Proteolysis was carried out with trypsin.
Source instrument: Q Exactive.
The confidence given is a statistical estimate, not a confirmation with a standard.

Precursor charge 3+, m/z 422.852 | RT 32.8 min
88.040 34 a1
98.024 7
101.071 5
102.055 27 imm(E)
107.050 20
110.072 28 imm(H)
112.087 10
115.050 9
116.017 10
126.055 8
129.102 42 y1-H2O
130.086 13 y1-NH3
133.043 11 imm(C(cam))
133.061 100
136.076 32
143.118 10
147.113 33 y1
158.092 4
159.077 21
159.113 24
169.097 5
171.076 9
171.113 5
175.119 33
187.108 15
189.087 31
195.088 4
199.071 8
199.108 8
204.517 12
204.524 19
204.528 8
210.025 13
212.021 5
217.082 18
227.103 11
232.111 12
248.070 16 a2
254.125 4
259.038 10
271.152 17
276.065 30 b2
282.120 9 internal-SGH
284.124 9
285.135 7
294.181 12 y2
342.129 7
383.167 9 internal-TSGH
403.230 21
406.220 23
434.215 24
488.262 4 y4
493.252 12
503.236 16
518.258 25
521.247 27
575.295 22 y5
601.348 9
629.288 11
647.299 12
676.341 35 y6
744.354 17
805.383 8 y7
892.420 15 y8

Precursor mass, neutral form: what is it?
1265.534 Da, the result of (m/z minus 1.00728) times 3.

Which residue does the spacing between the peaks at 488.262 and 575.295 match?
Peak-to-peak difference 87.033; matches serine (S), residue mass 87.032.

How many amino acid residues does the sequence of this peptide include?
Its length is 11 residues.

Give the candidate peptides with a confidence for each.
DC(cam)VSETSGHFK
P(correct): 99%

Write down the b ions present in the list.
b2.

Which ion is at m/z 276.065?
The m/z 276.065 peak is b2, meaning the first 2 residues (DC), charge 1+.

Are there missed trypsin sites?
No missed sites.